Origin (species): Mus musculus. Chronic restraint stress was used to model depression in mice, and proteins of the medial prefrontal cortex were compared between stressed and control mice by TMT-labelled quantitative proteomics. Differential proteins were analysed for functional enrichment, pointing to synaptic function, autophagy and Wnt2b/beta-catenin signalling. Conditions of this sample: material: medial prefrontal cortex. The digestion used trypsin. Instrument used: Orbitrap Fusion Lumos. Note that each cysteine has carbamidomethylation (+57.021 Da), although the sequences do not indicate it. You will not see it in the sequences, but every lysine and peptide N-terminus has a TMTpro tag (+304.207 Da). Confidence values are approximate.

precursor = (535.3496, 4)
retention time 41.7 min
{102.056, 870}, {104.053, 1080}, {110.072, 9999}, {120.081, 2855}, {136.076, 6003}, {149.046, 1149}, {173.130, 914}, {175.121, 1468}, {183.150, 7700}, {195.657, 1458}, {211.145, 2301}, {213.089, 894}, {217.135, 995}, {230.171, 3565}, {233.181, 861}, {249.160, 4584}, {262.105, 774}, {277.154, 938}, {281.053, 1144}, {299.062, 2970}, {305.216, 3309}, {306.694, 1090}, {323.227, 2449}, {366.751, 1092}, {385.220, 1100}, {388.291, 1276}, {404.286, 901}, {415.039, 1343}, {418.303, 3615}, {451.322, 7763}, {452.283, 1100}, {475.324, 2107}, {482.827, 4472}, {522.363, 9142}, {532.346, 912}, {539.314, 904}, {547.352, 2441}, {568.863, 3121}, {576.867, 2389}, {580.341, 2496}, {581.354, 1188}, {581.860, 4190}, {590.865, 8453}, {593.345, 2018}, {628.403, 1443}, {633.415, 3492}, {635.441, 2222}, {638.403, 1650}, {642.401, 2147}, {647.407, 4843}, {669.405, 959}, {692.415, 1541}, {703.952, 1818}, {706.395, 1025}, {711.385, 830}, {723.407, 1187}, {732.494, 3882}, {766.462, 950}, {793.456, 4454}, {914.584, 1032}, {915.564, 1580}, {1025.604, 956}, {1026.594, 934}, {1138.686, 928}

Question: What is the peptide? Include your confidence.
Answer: {"INKESLLPIAK": "99%"}

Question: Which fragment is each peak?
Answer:
522.363 → y2
590.865 → b5^2+
451.322 → y1
647.407 → b6^2+
482.827 → b3^2+
581.860 → b5-18^2+
732.494 → y4
418.303 → b1
305.216 → intact tag
547.352 → b4^2+
635.441 → y3
703.952 → b7^2+
638.403 → b6-18^2+
366.751 → y4^2+
532.346 → b2
102.056 → immonium E

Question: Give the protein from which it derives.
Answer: UTP--glucose-1-phosphate uridylyltransferase (Ugp2, Q91ZJ5), residues 196 to 206.

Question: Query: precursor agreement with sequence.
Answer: Using the theoretical m/z of 535.3487, one obtains an error of +1.7 ppm.

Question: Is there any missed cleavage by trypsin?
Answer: Uncut after K3; total 1.